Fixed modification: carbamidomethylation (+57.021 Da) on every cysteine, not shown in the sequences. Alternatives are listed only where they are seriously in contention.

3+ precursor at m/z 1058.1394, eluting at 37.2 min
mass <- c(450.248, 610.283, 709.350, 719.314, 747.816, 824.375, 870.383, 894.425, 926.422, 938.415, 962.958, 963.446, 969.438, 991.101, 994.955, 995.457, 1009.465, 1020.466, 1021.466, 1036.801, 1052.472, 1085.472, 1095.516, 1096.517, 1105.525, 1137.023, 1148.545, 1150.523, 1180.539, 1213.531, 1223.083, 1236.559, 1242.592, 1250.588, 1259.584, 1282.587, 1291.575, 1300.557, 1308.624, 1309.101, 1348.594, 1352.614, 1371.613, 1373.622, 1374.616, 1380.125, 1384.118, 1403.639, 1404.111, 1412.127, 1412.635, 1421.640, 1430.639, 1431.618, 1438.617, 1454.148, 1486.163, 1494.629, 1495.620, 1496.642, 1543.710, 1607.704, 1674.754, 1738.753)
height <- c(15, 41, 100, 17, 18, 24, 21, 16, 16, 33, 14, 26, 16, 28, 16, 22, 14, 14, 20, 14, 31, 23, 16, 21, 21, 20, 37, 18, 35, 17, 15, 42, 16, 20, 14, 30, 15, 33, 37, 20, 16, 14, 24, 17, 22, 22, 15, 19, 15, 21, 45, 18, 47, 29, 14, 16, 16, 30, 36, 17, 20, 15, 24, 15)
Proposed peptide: TTM(ox)GSDGFSGLNHIMIGHSQM(ox)NDVCFQR
Match confidence: very strong
Chemical formula: C130H202N40O45S4
Calculated mass: 3171.3631 Da
Error: +10.5 ppm
Matched intensity: 55%
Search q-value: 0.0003
Protein: Nucleoprotein (NP, A0A6G9JWQ2)
Taxon: Influenza B
Observed mass: 3171.396 Da
Assignments:
y3 450.248
y4 610.283
y5 709.350
y11^2 719.314
y12^2 747.816
y6 824.375
y15-CH4SO^2 894.425
y15^2 926.422
y7 938.415
y16-CH4SO^2 962.958
y16^2 994.955
y16^2+i 995.457
parent-CH4SO^3 1036.801
parent-NH3^3 1052.472
y19^2 1137.023
y20-CH4SO^2 1148.545
y20^2 1180.539
y9 1213.531
y22-CH4SO^2 1250.588
y22^2 1282.587
y10 1300.557
y24-H2O^2 1374.616
y25-CH4SO^2 1380.125
y25^2 1412.127
y25^2+i 1412.635
y12 1494.629
y12+i 1495.620
y13-CH4SO 1543.710
y13 1607.704
y14-CH4SO 1674.754
y14 1738.753

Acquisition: Species in the dataset: Influenza B virus and Influenza B virus (B/Yamanashi/61/2008). The sample: strain: B/Yamanashi/61/2008; extract: in-gel tryptic digest. Peptides were generated by digestion with trypsin. Tandem mass spectra were obtained on Q Exactive.